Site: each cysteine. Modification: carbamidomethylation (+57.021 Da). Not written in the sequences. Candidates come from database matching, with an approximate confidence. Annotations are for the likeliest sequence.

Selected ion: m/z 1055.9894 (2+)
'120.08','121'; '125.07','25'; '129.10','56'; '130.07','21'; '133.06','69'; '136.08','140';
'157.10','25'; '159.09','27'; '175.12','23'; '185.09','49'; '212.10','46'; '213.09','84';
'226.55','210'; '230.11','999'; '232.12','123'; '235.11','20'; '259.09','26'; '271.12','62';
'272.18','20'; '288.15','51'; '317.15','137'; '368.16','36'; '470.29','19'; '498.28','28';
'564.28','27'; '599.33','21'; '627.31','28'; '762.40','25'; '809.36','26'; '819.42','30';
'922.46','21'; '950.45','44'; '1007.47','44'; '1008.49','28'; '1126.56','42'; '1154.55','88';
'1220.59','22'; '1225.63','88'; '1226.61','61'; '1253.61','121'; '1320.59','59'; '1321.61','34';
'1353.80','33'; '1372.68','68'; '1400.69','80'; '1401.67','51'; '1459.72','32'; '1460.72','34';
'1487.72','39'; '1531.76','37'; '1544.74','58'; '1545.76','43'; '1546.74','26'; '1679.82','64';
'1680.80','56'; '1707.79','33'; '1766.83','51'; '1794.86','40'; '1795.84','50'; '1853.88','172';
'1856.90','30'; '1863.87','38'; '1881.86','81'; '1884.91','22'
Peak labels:
133.06,y1
230.11,y2
317.15,y3
288.15,b2
498.28,b4
599.33,b5
762.40,b6
819.42,b7
1007.47,b9
1154.55,b10
1253.61,b11
627.31,b11²⁺
1400.69,b12
1487.72,b13
1544.74,b14
1707.79,b15
1881.86,b17
212.10,y2-H2O
213.09,y2-NH3
271.12,b2-NH3
1863.87,b17-H2O
470.29,a4
1225.63,a11
1372.68,a12
1459.72,a13
1853.88,a17
157.10,int SP-CO
185.09,int SP
235.11,int FS
120.08,imm. F
136.08,imm. Y
1460.72,a13 13C
Putative peptide: MRPITYGMGFVFSGYSSPN
Est. probability: 99%
Chemical formula: C96H139N23O27S2
Calculated monoisotopic mass: 2109.9652 Da
Mass error: -0.5 ppm
Intensity explained: 67%
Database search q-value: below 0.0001
Species: Fervidobacterium pennivorans
Order not shown by the fragments: M1-R2, P3-I4, M8-G9

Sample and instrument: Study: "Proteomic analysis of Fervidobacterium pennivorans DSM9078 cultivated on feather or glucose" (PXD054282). Species: Fervidobacterium pennivorans DSM 9078. Conditions of this sample: strain: DSM 9078; genome: CP003260. The proteins were cleaved with trypsin. Analysis was carried out on Orbitrap Exploris 480.